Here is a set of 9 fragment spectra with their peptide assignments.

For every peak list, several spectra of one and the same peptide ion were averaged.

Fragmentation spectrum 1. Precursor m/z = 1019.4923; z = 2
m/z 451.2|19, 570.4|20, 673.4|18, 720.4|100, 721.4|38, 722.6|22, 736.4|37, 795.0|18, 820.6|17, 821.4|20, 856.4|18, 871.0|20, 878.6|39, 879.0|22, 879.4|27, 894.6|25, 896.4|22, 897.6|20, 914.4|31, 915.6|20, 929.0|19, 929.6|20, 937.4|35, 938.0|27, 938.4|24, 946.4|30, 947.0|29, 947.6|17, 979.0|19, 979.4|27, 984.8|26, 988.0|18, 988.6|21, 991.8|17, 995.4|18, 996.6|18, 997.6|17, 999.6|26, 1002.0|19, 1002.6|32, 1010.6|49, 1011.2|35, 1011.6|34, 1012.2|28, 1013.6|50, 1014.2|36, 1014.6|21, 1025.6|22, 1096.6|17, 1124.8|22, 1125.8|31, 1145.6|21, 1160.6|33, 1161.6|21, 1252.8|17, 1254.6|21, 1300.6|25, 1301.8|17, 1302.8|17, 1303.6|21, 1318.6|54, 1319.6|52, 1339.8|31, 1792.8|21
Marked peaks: 720.4 = y6, 1318.6 = b12, 1319.6 = b12+i, 1013.6 = b9, 1010.6 = prec-H2O²⁺, 878.6 = y8, 721.4 = y6+i, 1160.6 = b10, 914.4 = b8, 1339.8 = y12, 1300.6 = b12-H2O, 1025.6 = y9, 1124.8 = y10, 896.4 = b8-H2O, 1161.6 = b10+i, 1792.8 = b16, 821.4 = y7, 915.6 = b8+i, 570.4 = b5, 1252.8 = y11
Peptide call: GHVFEESQVM(ox)GTPMFVVK (prob. 99%)
Protein's organism: Danio rerio; Order not shown by the fragments: G1-E5, P13-V16, V17-K18

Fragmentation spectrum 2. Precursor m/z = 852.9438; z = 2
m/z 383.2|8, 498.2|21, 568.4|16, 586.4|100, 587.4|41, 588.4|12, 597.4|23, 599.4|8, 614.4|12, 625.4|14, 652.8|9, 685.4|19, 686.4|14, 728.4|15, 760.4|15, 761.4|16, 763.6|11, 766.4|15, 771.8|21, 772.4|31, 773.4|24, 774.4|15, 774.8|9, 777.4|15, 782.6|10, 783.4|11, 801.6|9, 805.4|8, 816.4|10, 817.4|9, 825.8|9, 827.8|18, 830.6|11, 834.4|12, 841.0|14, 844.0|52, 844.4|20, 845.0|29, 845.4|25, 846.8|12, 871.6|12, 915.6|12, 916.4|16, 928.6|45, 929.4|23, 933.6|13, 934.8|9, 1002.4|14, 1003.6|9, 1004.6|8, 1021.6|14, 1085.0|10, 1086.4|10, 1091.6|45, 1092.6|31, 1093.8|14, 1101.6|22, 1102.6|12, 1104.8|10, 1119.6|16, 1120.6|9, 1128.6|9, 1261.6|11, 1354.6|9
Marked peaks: 586.4 = y6, 844.0 = prec-H2O²⁺, 928.6 = y10, 1091.6 = y11, 587.4 = y6+i, 1092.6 = y11+i, 772.4 = y8, 597.4 = b6-NH3, 929.4 = y10+i, 1101.6 = b11-H2O, 498.2 = b5-NH3, 685.4 = y7, 1119.6 = b11, 760.4 = b7-NH3, 777.4 = b7, 933.6 = b9, 834.4 = b8, 614.4 = b6, 871.6 = y9, 1261.6 = y13, 816.4 = b8-H2O, 1120.6 = b11+i
Peptide call: QTDVAVYGVSVPGVEGK (prob. 90%)
Order not shown by the fragments: Q1-V4, A5-V6, P12-K17

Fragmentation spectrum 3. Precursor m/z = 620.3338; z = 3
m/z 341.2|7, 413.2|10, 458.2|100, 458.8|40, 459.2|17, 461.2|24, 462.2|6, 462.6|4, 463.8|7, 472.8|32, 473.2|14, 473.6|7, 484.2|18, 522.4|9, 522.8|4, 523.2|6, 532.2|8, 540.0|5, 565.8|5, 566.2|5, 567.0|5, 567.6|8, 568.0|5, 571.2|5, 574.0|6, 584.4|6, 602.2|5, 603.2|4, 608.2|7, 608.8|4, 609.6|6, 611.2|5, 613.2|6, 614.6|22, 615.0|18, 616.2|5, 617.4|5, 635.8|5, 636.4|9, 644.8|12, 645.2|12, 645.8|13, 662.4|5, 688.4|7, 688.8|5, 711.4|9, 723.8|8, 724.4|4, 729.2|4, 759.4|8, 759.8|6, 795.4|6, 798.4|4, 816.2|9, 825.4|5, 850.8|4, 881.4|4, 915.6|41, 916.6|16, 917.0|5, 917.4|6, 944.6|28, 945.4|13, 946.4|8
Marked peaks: 458.2 = y9²⁺, 915.6 = y9, 472.8 = b11²⁺, 944.6 = b11, 614.6 = prec-H2O³⁺, 484.2 = b6, 916.6 = y9+i, 945.4 = b11+i, 644.8 = y13²⁺, 413.2 = b5, 522.4 = y10²⁺, 816.2 = b10, 711.4 = b9-H2O, 723.8 = y15²⁺, 759.4 = y16²⁺, 688.4 = y14²⁺, 571.2 = b7, 565.8 = y11²⁺, 662.4 = y6, 729.2 = b9
Peptide call: AAQAAASGTSKPGVSSVEIK (prob. 99%)
Order not shown by the fragments: A1-A4, G8-T9, P12-V14, S15-K20

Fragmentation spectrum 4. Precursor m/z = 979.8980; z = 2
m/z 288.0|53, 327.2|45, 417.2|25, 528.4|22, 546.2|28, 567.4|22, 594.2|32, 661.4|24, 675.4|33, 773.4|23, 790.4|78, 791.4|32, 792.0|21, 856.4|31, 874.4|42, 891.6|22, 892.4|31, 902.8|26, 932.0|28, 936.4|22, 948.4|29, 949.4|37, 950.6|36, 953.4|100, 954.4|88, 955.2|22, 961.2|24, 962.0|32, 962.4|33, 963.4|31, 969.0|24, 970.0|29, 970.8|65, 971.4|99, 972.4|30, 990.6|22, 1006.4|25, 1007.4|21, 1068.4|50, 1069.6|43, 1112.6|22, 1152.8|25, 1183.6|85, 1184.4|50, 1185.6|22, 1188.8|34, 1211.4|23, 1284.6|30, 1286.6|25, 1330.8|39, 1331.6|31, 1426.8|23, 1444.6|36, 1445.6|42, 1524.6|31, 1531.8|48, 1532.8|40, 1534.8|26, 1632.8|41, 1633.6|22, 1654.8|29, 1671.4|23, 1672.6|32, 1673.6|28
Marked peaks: 953.4 = y7, 1183.6 = y9, 790.4 = y6, 970.8 = prec-H2O²⁺, 288.0 = y2, 1068.4 = y8, 1184.4 = y9+i, 1531.8 = y12, 327.2 = b4, 1069.6 = y8+i, 874.4 = y14²⁺ or b9-NH3, 1632.8 = y13, 1532.8 = y12+i, 1330.8 = y10, 1444.6 = y11, 675.4 = y5, 791.4 = y6+i, 1524.6 = b14-H2O, 1284.6 = b12, 546.2 = y4, 902.8 = y15²⁺, 417.2 = y3, 1006.4 = b10, 773.4 = y6-NH3, 891.6 = b9, 528.4 = y4-H2O, 936.4 = y7-NH3
Peptide call: GPGDTSNFDDYDEEEIR (prob. 99%)
Order not shown by the fragments: G1-P2, G3-D4, I16-R17

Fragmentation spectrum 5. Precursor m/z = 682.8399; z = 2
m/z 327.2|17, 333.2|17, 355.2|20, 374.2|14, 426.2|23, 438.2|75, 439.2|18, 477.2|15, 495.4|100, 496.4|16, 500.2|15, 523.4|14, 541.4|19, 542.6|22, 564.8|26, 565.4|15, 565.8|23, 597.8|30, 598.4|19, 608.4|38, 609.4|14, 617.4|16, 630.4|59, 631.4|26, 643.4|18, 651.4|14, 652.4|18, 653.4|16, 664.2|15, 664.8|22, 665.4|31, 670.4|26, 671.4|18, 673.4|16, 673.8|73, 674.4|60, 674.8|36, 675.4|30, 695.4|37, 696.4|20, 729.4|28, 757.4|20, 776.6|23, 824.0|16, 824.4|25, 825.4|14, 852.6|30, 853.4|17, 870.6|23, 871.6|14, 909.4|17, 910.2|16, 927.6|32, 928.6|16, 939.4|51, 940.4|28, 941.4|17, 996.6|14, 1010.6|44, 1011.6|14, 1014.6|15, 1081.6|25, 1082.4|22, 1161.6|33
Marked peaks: 495.4 = y5, 438.2 = y4, 673.8 = prec-H2O²⁺, 939.4 = y9, 1010.6 = y10, 608.4 = y6, 695.4 = y7, 1161.6 = b12, 927.6 = b10, 597.8 = y12²⁺, 852.6 = b9-H2O, 940.4 = y9+i, 670.4 = b7, 824.4 = y8, 1081.6 = y11, 426.2 = b5, 870.6 = b9, 1082.4 = y11+i, 355.2 = b4, 757.4 = b8, 696.4 = y7+i, 541.4 = b6, 439.2 = y4+i, 652.4 = b7-H2O, 327.2 = a4, 333.2 = y3-H2O, 853.4 = b9-H2O+i, 496.4 = y5+i, 928.6 = b10+i, 477.2 = y5-H2O, 1014.6 = b11, 871.6 = b9+i, 1011.6 = y10+i, 523.4 = b6-H2O, 996.6 = b11-H2O, 609.4 = y6+i, 825.4 = y8+i
Peptide call: GILAADESIGSM(ox)GK (prob. 99%)
Protein's organism: Danio rerio; Order not shown by the fragments: G1-I2, G13-K14

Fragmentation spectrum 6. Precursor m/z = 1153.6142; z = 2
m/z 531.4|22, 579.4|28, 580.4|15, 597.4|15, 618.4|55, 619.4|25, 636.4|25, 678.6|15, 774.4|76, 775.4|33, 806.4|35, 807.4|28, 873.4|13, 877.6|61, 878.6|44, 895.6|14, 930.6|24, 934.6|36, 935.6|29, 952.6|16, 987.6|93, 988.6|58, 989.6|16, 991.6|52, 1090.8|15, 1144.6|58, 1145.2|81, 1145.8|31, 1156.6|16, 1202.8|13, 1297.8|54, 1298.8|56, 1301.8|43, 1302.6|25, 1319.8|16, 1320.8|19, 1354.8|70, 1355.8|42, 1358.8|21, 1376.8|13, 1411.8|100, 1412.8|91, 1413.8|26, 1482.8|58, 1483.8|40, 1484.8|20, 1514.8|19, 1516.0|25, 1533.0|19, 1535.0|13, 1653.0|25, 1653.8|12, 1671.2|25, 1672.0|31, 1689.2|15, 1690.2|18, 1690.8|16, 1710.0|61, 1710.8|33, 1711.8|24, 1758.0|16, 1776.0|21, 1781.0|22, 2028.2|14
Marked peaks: 1411.8 = y19, 987.6 = y13, 1412.8 = y19+i, 774.4 = y10, 1354.8 = y18, 877.6 = b12-H2O, 1710.0 = y23, 1482.8 = y20, 988.6 = y13+i, 1144.6 = prec-H2O²⁺, 618.4 = y8, 1297.8 = y17, 991.6 = b14-H2O, 878.6 = b12-H2O+i, 1301.8 = b18-H2O, 1355.8 = y18+i, 1483.8 = y20+i, 934.6 = b13-H2O, 1710.8 = y23+i, 775.4 = y10+i, 579.4 = b8-H2O, 619.4 = y8+i, 1653.0 = y22, 636.4 = b9-H2O, 930.6 = y12, 531.4 = y7, 1781.0 = y24, 1776.0 = b24, 1358.8 = b19-H2O, 1533.0 = b21, 1514.8 = b21-H2O, 1758.0 = b24-H2O, 1319.8 = b18, 952.6 = b13, 597.4 = b8, 2028.2 = b28-H2O, 895.6 = b12, 873.4 = y11, 1376.8 = b19, 1653.8 = y22+i
Peptide call: GAGGGLLAGGLAGGPGGVGGVGVSGGGVGGK (prob. 90%)
Order not shown by the fragments: G1-L7, G10-L11, P15-V18, G22-V23, G25-K31

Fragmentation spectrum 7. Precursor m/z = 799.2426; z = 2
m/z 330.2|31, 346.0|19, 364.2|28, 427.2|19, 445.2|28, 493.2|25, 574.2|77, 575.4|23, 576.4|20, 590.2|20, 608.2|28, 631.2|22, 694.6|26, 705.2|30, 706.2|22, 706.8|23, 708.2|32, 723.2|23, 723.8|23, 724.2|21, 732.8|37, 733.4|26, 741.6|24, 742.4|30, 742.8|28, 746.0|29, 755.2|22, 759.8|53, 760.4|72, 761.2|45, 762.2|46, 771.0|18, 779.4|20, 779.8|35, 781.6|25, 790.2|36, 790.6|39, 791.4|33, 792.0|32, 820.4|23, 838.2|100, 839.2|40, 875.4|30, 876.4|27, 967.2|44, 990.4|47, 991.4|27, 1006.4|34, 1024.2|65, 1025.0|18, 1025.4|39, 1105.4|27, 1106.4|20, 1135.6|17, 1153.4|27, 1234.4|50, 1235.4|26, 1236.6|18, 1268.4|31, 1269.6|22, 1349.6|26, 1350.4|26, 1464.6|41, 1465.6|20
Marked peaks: 838.2 = y7, 574.2 = b5, 760.4 = b7, 1024.2 = y9, 1234.4 = b11, 990.4 = b9, 967.2 = y8, 1464.6 = b13, 839.2 = y7+i, 790.6 = prec-H2O²⁺, 330.2 = b3, 1268.4 = y11, 875.4 = b8, 608.2 = y5, 445.2 = b4, 364.2 = y3, 1153.4 = y10, 1105.4 = b10, 991.4 = b9+i, 1349.6 = b12, 1235.4 = b11+i, 1350.4 = b12+i, 493.2 = y4, 723.2 = y6, 1269.6 = y11+i, 631.2 = b6, 1106.4 = b10+i, 1465.6 = b13+i, 590.2 = y5-H2O, 427.2 = b4-H2O, 1025.0 = y9+i
Peptide call: EAEDEGEDDDEDDD (prob. 99%)
Protein's organism: Danio rerio; Order not shown by the fragments: E1-E3

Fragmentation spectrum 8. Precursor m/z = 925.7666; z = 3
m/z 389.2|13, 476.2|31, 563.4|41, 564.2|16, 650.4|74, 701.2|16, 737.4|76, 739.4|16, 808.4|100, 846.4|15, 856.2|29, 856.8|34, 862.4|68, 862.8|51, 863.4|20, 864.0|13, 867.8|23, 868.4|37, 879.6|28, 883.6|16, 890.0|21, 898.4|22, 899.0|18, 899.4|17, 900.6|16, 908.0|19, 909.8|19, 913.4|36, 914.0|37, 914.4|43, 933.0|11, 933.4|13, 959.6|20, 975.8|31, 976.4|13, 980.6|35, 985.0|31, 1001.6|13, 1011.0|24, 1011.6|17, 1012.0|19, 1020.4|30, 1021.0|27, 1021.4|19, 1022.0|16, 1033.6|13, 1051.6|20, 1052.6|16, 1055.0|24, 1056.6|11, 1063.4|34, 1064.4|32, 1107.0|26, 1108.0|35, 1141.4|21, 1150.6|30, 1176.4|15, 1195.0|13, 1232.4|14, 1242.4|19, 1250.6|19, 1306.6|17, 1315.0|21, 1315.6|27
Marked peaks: 808.4 = y8, 737.4 = y7, 650.4 = y6, 862.8 = b14²⁺, 563.4 = y5, 980.6 = y10, 1063.4 = b19²⁺, 476.2 = y4, 1150.6 = b21²⁺, 1020.4 = b18²⁺, 879.6 = y9, 1107.0 = b20²⁺, 898.4 = b15²⁺, 1315.0 = b24²⁺, 1051.6 = y11, 959.6 = b8, 1250.6 = b23²⁺, 1052.6 = y11+i, 846.4 = b7, 389.2 = y3, 1033.6 = y11-H2O, 1056.6 = b9-H2O
Peptide call: E(pyro)KLC(cam)YVALDFENEMATAASSSSLEK (prob. 99%)
Order not shown by the fragments: E1-A7, D9-M14

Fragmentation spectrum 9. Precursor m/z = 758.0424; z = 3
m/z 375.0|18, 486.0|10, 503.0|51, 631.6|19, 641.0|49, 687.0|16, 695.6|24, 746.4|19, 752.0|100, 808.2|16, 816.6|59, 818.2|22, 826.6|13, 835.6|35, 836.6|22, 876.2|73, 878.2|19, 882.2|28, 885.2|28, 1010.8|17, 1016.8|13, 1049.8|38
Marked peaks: 876.2 = b16-H2O²⁺, 816.6 = y14²⁺, 503.0 = y4, 641.0 = b6, 1049.8 = b19²⁺, 835.6 = b15²⁺, 882.2 = b8, 885.2 = b16²⁺, 695.6 = y12²⁺, 631.6 = y11²⁺, 375.0 = y3, 486.0 = y4-NH3
Peptide call: LEADLVQIQGEMEDVVQEAR (prob. 90%)
Order not shown by the fragments: L1-V6, Q7-I8, G10-V15, E18-A19

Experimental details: Taxonomy: Danio rerio. Spectra were acquired by CID fragmentation. MS2 resolution: low (0.5 m/z tolerance).